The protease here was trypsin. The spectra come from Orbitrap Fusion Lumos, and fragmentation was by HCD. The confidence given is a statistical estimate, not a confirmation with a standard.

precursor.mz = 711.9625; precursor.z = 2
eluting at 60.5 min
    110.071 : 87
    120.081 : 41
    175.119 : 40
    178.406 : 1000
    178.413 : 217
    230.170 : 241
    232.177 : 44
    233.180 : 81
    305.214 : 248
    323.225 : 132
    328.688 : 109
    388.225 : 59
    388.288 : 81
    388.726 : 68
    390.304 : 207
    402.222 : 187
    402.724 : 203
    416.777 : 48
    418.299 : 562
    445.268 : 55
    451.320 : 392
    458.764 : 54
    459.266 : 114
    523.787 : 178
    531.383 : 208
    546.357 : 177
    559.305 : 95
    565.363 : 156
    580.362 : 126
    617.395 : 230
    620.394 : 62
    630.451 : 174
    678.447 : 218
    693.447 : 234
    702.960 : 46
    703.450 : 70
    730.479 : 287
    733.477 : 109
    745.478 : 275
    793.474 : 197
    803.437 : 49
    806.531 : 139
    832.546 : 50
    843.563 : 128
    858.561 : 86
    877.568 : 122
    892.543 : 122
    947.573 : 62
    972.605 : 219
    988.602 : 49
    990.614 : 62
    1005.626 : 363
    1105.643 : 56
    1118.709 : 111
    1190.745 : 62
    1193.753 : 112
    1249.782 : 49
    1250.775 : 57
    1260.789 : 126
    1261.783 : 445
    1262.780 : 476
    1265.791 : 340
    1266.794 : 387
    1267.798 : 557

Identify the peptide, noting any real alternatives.
[TMTpro]-LLVDINK[TMTpro]
Est. probability: 0.95

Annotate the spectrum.
418.30 [b1], 451.32 [y1], 1005.63 [y6], 745.48 [b4], 305.21 [tag ion], 972.61 [b6], 678.45 [y3], 531.38 [b2], 390.30 [a1], 793.47 [y4], 630.45 [b3], 565.36 [y2], 892.54 [y5], 858.56 [b5], 703.45 [parent-NH3++], 388.73 [y4-NH3++], 988.60 [y6-NH3], 702.96 [parent-H2O++]
Looks chimeric with: [TMTpro]-IQAILEK[TMTpro] (2+), giving 546.36 [b2], 580.36 [y2], 617.40 [b3], 693.45 [y3], 730.48 [b4], 806.53 [y4], 843.56 [b5], 877.57 [y5]